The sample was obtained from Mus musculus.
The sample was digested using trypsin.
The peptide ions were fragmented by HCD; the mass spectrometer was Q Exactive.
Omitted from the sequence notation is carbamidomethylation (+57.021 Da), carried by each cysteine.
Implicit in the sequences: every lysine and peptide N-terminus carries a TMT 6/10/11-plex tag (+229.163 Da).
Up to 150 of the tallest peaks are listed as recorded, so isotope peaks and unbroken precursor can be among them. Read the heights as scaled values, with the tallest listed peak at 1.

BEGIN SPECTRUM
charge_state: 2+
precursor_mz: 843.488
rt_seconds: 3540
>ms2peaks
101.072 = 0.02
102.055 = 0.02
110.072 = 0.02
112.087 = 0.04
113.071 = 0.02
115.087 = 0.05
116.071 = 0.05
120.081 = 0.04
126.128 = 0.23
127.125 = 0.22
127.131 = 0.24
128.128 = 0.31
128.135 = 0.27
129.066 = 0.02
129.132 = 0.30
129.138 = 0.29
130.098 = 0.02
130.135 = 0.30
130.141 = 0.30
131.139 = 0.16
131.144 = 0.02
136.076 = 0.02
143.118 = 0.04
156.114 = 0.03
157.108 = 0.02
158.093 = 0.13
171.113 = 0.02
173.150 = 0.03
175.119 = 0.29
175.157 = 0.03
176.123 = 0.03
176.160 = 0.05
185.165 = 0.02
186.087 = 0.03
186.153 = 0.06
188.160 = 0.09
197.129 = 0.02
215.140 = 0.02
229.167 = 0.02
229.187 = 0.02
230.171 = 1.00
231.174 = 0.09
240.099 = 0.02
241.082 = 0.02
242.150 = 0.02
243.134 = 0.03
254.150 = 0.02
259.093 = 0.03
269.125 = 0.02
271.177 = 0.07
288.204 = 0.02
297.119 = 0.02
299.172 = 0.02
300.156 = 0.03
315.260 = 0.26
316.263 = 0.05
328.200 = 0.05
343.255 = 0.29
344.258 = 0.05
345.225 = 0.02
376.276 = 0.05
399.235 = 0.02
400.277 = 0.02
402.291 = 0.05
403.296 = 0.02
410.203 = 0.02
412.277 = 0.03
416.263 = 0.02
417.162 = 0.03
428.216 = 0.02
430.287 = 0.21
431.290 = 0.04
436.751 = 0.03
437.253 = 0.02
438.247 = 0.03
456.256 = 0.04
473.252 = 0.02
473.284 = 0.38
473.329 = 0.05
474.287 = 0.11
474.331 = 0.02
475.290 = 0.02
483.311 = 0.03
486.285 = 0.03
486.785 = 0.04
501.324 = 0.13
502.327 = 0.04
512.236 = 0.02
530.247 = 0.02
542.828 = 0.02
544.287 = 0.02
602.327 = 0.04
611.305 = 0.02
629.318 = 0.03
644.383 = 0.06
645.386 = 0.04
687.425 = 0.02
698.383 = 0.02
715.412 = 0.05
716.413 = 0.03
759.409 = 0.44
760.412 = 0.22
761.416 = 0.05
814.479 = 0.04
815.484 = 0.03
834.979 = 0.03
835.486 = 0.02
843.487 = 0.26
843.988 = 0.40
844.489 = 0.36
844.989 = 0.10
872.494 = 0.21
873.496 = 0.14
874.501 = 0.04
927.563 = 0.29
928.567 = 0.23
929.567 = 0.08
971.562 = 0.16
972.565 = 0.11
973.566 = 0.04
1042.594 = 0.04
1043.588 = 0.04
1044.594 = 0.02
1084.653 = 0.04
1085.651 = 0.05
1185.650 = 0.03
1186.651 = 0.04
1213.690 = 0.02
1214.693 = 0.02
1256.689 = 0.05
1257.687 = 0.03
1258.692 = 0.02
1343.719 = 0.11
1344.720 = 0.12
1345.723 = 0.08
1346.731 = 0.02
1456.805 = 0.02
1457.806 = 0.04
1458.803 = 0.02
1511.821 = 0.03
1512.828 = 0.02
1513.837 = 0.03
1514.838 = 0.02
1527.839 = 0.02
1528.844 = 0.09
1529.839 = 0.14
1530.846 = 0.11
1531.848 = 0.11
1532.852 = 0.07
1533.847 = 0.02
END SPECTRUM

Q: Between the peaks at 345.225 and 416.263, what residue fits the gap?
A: Subtraction gives 71.038, which matches the residue mass of alanine (A) (71.037).

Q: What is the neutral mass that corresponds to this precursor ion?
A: Computed: 1684.961 Da. Method: (m/z − 1.00728) × 2.

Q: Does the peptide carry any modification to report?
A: Yes. To report: methylation on E4.

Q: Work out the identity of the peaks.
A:
- int. GA-CO, 101.072
- immonium E, 102.055
- immonium R-NH3, 112.087
- reporter ion, 126.128
- reporter ion, 127.125
- reporter ion, 127.131
- reporter ion, 128.128
- reporter ion, 128.135
- int. GA, 129.066
- reporter ion, 129.132
- reporter ion, 129.138
- reporter ion, 130.135
- reporter ion, 130.141
- reporter ion, 131.139
- reporter ion, 131.144
- int. GL-CO, 143.118
- y1-H2O+, 157.108
- y1-NH3+, 158.093
- int. GL, 171.113
- y1+, 175.119
- y1+ 13C, 176.123
- int. GAG, 186.087
- int. LE-CO, 215.140
- intact tag, 230.171
- intact tag 13C, 231.174
- int. E[Methyl]D-H2O, 241.082
- int. AGL, 242.150
- int. LE, 243.134
- int. E[Methyl]D, 259.093
- y2-NH3+, 271.177
- y2+, 288.204
- int. GAGL, 299.172
- int. LEG, 300.156
- a1+, 315.260
- a1+ 13C, 316.263
- y3-NH3+, 328.200
- b1+, 343.255
- b1+ 13C, 344.258
- y3+, 345.225
- y4-NH3+, 399.235
- a2+, 402.291
- a2+ 13C, 403.296
- b2-H2O+, 412.277
- y4+, 416.263
- int. SAE[Methyl]D, 417.162
- b2+, 430.287
- b2+ 13C, 431.290
- y5-NH3+, 456.256
- y5+, 473.284
- a3+, 473.329
- y5+ 13C, 474.287
- a3+ 13C, 474.331
- y5+ 13C2, 475.290
- b3-H2O+, 483.311
- b3+, 501.324
- b3+ 13C, 502.327
- y6+, 602.327
- b4+, 644.383
- b4+ 13C, 645.386
- y7-NH3+, 698.383
- y7+, 715.412
- y7+ 13C, 716.413
- b5+, 759.409
- b5+ 13C, 760.412
- b5+ 13C2, 761.416
- y8+, 814.479
- y8+ 13C, 815.484
- precursor-NH3++, 834.979
- precursor-NH3++ 13C, 835.486
- precursor++, 843.487
- precursor++ 13C, 843.988
- precursor++ 13C2, 844.489
- precursor++ 13C3, 844.989
- b6+, 872.494
- b6+ 13C, 873.496
- b6+ 13C2, 874.501
- y9+, 927.563
- y9+ 13C, 928.567
- y9+ 13C2, 929.567
- b7+, 971.562
- b7+ 13C, 972.565
- b7+ 13C2, 973.566
- y10+, 1042.594
- b8+, 1084.653
- b8+ 13C, 1085.651
- y11+, 1185.650
- b9+, 1213.690
- b9+ 13C, 1214.693
- y12+, 1256.689
- y12+ 13C, 1257.687
- y12+ 13C2, 1258.692
- y13+, 1343.719
- y13+ 13C, 1344.720
- y13+ 13C2, 1345.723
- y13+ 13C3, 1346.731

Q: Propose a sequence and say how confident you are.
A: LSAE[Methyl]DLVLEGAGLR (prob. 0.90)

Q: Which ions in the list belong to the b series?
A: b1, b2, b3, b4, b5, b6, b7, b8 and b9.

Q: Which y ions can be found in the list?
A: y1, y2, y3, y4, y5, y6, y7, y8, y9, y10, y11, y12 and y13.

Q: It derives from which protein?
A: Laminin subunit gamma-1 (Lamc1, P02468), residues 588 to 601.

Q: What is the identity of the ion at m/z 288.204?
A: m/z 288.204 is due to y2+, that is, the last 2 residues (LR), charge 1+.